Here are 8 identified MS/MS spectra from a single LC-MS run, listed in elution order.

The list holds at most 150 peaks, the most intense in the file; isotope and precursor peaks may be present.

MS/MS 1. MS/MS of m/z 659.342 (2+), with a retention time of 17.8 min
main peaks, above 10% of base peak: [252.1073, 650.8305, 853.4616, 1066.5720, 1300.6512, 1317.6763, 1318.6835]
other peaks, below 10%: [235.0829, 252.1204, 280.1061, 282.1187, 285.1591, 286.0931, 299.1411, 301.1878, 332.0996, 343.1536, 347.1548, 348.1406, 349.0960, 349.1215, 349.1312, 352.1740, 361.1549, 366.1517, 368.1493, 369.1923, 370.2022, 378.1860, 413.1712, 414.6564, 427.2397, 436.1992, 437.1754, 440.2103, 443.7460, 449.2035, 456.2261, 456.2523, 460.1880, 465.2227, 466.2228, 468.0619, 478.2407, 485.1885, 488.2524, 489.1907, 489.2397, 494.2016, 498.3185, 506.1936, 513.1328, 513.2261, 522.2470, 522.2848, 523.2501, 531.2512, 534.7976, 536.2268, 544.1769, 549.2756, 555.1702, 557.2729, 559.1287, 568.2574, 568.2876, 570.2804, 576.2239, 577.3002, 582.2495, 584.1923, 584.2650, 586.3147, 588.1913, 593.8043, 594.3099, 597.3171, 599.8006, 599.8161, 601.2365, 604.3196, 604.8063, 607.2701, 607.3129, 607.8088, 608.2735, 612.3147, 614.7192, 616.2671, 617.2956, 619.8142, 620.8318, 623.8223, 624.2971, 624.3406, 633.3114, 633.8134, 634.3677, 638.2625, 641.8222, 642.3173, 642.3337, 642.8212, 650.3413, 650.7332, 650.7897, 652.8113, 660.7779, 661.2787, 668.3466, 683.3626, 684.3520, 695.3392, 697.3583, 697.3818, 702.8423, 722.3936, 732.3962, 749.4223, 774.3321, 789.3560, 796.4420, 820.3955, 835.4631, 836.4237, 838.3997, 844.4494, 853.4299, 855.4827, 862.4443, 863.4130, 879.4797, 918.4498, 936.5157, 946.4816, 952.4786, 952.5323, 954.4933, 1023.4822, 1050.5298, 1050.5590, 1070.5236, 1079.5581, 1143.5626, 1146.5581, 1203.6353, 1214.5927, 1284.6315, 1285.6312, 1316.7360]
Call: NHNVGLLNSHGR, 0.99
Elemental formula: C54H88N22O17
Matched intensity: 61%
Fragment annotation:
  369.1923 y3
  456.2261 y4
  570.2804 y5
  683.3626 y6
  796.4420 y7
  853.4616 y8
  427.2397 y8^2
  952.5323 y9
  1066.5720 y10
  1203.6353 y11
  252.1073 b2
  366.1517 b3
  465.2227 b4
  522.2470 b5
  862.4443 b8
  1143.5626 b11
  352.1740 y3-NH3
  835.4631 y8-H2O
  836.4237 y8-NH3
  593.8043 y11-NH3^2
  235.0829 b2-NH3
  348.1406 b3-H2O
  349.1215 b3-NH3
  844.4494 b8-H2O
  650.3413 precursor-H2O^2
  650.8305 precursor-NH3^2
  1317.6763 precursor
  282.1187 int(SHG)
  466.2228 b4 iso1
  594.3099 y11-NH3^2 iso1
  1318.6835 precursor iso1

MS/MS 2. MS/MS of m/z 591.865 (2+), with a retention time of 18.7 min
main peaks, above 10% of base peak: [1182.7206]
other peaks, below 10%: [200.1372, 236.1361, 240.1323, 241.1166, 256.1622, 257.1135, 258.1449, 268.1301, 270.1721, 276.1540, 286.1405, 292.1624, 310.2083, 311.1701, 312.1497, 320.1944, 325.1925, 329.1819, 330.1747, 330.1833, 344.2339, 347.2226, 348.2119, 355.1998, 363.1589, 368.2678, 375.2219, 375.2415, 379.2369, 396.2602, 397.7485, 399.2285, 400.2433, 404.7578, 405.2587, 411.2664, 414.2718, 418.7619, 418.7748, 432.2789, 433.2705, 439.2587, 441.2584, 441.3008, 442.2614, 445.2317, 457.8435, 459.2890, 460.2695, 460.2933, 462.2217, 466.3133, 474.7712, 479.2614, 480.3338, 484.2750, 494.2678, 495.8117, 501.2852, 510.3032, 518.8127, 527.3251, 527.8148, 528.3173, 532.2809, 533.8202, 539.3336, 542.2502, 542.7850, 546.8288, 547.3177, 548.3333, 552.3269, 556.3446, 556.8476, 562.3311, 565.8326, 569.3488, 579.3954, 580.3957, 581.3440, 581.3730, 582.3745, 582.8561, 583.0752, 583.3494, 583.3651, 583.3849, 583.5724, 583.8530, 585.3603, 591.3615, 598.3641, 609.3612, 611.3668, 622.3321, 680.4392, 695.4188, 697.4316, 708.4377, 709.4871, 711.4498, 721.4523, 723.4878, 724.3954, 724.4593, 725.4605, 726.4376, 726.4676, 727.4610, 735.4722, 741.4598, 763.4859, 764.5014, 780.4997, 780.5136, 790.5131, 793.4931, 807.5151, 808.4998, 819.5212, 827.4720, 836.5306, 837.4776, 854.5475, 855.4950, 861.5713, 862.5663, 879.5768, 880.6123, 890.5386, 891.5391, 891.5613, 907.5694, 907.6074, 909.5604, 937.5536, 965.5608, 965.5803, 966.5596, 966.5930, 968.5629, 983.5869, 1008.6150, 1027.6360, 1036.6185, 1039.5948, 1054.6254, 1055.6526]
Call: AKELRPIVEK, 0.99
Elemental formula: C53H95N15O15
Matched intensity: 82%
Fragment annotation:
  276.1540 y2
  375.2219 y3
  585.3603 y5
  741.4598 y6
  854.5475 y7
  983.5869 y8
  556.3446 y9^2
  200.1372 b2
  329.1819 b3
  442.2614 b4
  598.3641 b5
  695.4188 b6
  348.2119 b6^2
  808.4998 b7
  404.7578 b7^2
  907.5694 b8
  1036.6185 b9
  518.8127 b9^2
  258.1449 y2-H2O
  836.5306 y7-H2O
  418.7748 y7-H2O^2
  965.5608 y8-H2O
  311.1701 b3-H2O
  312.1497 b3-NH3
  581.3440 b5-NH3
  890.5386 b8-NH3
  510.3032 b9-NH3^2
  414.2718 a4
  780.5136 a7
  879.5768 a8
  1008.6150 a9
  582.8561 precursor-H2O^2
  583.3494 precursor-NH3^2
  1182.7206 precursor
  466.3133 int(RPIV)
  330.1833 b3 iso1
  405.2587 b7^2 iso1
  556.8476 y9^2 iso1
  966.5596 y8-H2O iso1

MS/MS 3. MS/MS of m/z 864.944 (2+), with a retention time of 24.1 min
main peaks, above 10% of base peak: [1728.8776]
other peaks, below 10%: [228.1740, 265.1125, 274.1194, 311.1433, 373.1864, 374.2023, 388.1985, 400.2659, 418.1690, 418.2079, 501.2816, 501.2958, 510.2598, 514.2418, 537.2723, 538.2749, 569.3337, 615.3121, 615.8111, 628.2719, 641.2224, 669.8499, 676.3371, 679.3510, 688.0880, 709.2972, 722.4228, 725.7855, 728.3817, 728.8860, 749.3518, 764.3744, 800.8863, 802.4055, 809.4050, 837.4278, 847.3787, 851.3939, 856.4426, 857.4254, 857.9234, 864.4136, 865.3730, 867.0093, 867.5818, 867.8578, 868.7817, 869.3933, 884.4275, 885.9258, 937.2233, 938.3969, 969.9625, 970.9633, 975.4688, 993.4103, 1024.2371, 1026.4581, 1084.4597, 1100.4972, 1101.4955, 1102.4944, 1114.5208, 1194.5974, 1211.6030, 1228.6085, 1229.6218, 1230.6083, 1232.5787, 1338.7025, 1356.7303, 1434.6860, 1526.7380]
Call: LC[+57.0215]VKPPERPDTMTGK, 0.90
Elemental formula: C73H125N21O23S2
Matched intensity: 10%
Fragment annotation:
  537.2723 y5
  749.3518 y7
  1228.6085 y11
  728.3817 y13^2
  274.1194 b2
  373.1864 b3
  501.2816 b4
  418.2079 y4-H2O
  1114.5208 y10-NH3
  669.8499 y12-H2O^2
  728.8860 y13^2 iso1
  1229.6218 y11 iso1

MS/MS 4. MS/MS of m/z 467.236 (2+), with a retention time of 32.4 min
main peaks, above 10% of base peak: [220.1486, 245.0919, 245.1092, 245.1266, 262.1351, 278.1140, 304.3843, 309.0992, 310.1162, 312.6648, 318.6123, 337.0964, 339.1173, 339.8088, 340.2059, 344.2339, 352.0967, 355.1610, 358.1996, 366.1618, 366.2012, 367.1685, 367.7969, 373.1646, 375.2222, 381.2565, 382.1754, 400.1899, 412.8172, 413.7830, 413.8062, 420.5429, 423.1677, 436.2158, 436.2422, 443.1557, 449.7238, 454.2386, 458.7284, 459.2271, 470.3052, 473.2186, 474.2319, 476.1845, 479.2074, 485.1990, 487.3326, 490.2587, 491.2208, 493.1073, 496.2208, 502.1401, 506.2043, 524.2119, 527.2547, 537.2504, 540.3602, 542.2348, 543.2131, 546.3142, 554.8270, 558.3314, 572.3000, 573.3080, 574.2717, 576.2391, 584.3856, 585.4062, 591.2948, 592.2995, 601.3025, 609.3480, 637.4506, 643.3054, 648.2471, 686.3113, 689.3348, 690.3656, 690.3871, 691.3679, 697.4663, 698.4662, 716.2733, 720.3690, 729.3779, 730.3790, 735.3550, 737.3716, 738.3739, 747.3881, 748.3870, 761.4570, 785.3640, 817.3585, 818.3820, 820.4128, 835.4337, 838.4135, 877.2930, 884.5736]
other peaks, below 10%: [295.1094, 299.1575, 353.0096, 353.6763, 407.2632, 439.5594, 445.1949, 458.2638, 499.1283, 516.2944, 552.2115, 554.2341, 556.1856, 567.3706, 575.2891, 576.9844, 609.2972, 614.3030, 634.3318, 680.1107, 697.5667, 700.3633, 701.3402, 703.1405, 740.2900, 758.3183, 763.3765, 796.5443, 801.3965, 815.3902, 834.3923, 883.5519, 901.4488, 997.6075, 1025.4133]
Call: WGVTDLDK, 0.90
Elemental formula: C42H64N10O14
Matched intensity: 13%
Fragment annotation:
  262.1351 y2
  375.2222 y3
  490.2587 y4
  591.2948 y5
  690.3656 y6
  747.3881 y7
  245.1092 y2-NH3
  358.1996 y3-NH3
  473.2186 y4-NH3
  574.2717 y5-NH3
  729.3779 y7-H2O
  458.7284 precursor-NH3^2
  459.2271 precursor-NH3^2 iso1
  730.3790 y7-H2O iso1

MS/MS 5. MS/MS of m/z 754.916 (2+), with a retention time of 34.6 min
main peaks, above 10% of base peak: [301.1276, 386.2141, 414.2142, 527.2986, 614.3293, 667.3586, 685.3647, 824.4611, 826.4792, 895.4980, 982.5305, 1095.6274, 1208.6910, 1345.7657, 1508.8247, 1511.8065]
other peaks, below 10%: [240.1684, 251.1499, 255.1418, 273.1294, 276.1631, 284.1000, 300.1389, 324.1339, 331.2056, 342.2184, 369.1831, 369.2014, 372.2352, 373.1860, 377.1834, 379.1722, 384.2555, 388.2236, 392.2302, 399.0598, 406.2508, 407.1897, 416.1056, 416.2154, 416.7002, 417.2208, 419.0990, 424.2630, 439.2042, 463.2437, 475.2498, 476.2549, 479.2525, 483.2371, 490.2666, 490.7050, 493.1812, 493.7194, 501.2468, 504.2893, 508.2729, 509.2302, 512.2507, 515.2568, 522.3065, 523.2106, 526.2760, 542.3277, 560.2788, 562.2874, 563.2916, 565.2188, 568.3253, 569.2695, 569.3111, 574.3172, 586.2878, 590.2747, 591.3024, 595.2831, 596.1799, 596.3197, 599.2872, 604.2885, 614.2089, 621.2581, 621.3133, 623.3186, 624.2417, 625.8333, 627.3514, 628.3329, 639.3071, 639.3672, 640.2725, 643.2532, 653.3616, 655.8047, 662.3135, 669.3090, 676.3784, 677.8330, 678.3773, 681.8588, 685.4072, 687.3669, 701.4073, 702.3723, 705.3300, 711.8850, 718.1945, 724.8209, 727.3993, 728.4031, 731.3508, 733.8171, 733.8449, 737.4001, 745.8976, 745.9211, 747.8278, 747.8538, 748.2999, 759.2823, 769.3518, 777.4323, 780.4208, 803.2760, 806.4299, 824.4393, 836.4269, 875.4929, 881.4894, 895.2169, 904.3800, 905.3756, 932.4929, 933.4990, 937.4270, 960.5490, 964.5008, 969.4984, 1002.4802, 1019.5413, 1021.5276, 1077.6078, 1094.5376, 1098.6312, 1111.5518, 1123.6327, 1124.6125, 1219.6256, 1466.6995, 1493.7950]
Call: YHLISAPVIEPGGR, 0.99
Elemental formula: C69H109N19O19
Matched intensity: 57%
Fragment annotation:
  386.2141 y4
  515.2568 y5
  628.3329 y6
  727.3993 y7
  824.4611 y8
  895.4980 y9
  982.5305 y10
  1095.6274 y11
  1208.6910 y12
  1345.7657 y13
  301.1276 b2
  414.2142 b3
  527.2986 b4
  614.3293 b5
  685.3647 b6
  881.4894 b8
  1123.6327 b10
  369.1831 y4-NH3
  1077.6078 y11-H2O
  596.3197 b5-H2O
  667.3586 b6-H2O
  273.1294 a2
  745.8976 precursor-H2O^2
  1508.8247 precursor
  251.1499 int(HL)
  728.4031 y7 iso1

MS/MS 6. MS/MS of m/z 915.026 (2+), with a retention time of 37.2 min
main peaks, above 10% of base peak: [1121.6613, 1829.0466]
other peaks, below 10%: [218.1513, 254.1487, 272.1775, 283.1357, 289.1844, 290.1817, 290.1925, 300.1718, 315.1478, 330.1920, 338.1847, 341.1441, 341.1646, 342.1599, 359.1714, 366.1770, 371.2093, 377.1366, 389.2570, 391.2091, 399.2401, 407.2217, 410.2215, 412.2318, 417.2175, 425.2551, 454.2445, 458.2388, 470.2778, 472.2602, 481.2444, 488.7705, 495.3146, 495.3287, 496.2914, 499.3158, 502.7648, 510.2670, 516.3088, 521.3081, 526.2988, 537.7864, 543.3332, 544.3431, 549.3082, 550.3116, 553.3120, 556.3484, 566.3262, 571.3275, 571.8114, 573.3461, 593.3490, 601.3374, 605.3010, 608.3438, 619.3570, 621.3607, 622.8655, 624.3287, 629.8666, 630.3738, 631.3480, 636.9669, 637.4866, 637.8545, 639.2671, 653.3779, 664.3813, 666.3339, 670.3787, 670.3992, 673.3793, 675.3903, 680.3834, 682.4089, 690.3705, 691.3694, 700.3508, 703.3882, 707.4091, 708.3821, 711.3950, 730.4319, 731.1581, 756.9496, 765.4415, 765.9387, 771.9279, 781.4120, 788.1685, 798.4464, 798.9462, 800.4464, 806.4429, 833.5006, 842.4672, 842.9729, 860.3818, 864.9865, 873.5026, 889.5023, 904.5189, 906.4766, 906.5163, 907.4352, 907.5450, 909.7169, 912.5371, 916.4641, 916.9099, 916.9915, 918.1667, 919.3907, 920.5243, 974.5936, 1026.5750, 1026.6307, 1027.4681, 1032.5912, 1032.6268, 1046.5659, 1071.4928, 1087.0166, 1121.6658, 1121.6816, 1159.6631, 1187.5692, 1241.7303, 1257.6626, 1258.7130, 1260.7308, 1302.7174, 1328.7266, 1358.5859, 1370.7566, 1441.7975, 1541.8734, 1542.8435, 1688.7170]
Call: IWATVHPLLQNPAVAAK, 0.99
Elemental formula: C86H137N23O21
Matched intensity: 62%
Fragment annotation:
  218.1513 y2
  289.1844 y3
  556.3484 y6
  670.3992 y7
  798.4464 y8
  1121.6658 y11
  1258.7130 y12
  629.8666 y12^2
  765.4415 y15^2
  300.1718 b2
  371.2093 b3
  472.2602 b4
  571.3275 b5
  708.3821 b6
  516.3088 b9^2
  1159.6631 b10
  1370.7566 b12
  1441.7975 b13
  806.4429 b15^2
  781.4120 y8-NH3
  391.2091 y8-NH3^2
  621.3607 y12-NH3^2
  454.2445 b4-H2O
  553.3120 b5-H2O
  690.3705 b6-H2O
  571.8114 b10-NH3^2
  272.1775 a2
  680.3834 a6
  906.5163 precursor-NH3^2
  1829.0466 precursor
  338.1847 int(TVH)
  359.1714 int(WAT)
  458.2388 int(WATV)
  566.3262 int(PLLQN)
  765.9387 y15^2 iso1

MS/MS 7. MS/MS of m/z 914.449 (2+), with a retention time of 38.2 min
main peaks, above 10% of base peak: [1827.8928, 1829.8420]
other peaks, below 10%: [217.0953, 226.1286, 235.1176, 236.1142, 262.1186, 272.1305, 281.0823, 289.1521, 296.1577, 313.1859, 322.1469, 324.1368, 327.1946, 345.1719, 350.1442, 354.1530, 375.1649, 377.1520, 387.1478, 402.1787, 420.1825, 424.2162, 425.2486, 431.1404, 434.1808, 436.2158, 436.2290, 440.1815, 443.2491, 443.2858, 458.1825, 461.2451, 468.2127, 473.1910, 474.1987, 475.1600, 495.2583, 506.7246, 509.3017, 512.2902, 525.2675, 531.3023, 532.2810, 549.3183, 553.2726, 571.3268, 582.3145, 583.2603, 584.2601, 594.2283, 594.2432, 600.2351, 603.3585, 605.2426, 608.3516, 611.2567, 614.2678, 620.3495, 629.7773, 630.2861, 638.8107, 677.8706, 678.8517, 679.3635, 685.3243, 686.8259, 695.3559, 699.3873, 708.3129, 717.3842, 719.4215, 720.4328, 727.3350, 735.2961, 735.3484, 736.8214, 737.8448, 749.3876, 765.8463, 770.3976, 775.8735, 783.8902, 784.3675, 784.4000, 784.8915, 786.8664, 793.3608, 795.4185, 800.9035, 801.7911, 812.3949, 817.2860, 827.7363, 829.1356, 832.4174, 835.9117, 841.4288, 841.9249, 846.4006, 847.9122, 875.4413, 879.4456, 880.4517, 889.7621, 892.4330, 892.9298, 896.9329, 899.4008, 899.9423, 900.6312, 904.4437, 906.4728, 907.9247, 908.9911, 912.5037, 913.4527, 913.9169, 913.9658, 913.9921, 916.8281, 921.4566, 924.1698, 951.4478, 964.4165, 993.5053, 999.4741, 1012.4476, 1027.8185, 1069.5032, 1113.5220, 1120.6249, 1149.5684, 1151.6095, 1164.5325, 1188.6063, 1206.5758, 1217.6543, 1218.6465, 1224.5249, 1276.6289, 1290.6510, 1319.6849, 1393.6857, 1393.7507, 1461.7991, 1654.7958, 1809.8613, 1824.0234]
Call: FNPDHPQLC[+57.0215]VALFNR, 0.90
Elemental formula: C82H122N24O22S
Matched intensity: 56%
Fragment annotation:
  436.2290 y3
  549.3183 y4
  620.3495 y5
  719.4215 y6
  879.4456 y7
  1217.6543 y10
  783.8902 y13^2
  262.1186 b2
  474.1987 b4
  611.2567 b5
  708.3129 b6
  272.1305 y2-NH3
  531.3023 y4-H2O
  532.2810 y4-NH3
  594.2283 b5-NH3
  583.2603 a5
  1827.8928 precursor
  880.4517 y7 iso1

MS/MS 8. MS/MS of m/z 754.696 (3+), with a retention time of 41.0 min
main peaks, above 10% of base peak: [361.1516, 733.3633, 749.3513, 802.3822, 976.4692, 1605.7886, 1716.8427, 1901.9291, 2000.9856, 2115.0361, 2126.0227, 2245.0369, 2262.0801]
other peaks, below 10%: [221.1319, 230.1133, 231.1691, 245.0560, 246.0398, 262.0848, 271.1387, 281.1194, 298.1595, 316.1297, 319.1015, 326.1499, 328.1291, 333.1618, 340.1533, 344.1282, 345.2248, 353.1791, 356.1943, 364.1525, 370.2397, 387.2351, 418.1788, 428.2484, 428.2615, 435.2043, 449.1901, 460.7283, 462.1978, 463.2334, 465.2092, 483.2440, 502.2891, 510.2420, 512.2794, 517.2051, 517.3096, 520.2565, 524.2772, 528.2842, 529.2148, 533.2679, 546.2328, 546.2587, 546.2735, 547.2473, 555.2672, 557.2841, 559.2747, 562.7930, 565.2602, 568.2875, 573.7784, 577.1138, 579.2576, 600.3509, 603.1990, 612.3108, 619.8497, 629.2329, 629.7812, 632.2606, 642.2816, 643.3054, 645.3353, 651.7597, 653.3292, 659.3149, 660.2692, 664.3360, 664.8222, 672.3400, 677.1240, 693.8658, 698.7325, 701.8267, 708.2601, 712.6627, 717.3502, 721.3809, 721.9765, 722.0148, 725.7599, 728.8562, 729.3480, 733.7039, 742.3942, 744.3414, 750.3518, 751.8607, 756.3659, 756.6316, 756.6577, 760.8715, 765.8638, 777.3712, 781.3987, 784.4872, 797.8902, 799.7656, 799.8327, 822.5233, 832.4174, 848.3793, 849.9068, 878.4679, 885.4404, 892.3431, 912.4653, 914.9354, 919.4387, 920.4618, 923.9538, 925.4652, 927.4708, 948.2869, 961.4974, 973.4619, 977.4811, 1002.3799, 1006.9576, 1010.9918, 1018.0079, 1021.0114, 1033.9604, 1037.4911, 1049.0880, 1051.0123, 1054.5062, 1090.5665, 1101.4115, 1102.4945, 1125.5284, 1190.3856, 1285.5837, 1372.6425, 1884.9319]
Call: M[+15.9949]NVGQIFETHLGWAC[+57.0215]ANLGK, 0.99
Elemental formula: C99H152N28O29S2
Matched intensity: 45%
Fragment annotation:
  502.2891 y5
  733.3633 y7
  919.4387 y8
  976.4692 y9
  664.3360 y12^2
  728.8562 y13^2
  802.3822 y14^2
  1716.8427 y15
  1901.9291 y17
  2000.9856 y18
  2115.0361 y19
  262.0848 b2
  361.1516 b3
  418.1788 b4
  546.2328 b5
  659.3149 b6
  849.9068 y15-H2O^2
  1884.9319 y17-NH3
  245.0560 b2-NH3
  344.1282 b3-NH3
  529.2148 b5-NH3
  642.2816 b6-NH3
  756.3659 b13-H2O^2
  333.1618 a3
  2262.0801 precursor
  271.1387 int(NVG)
  356.1943 int(ANLG)
  977.4811 y9 iso1

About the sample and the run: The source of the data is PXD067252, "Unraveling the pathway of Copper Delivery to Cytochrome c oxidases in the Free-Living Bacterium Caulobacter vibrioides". Origin (species): Caulobacter vibrioides NA1000. The study examines how Caulobacter vibrioides delivers copper to its aa3-type and cbb3-type cytochrome c oxidases, including the roles of the FixI ATPase, the PccA chaperone, CtaG and the outer membrane receptor TccA. Label-free proteomics compared whole-cell proteomes of wild type and Cu-trafficking or oxidase mutants, and of cells grown aerobically or microaerobically in PYE medium. Conditions of this sample: strain: NA1000; material: whole cells. Proteolytic enzyme: trypsin. The mass spectrometer was timsTOF Pro.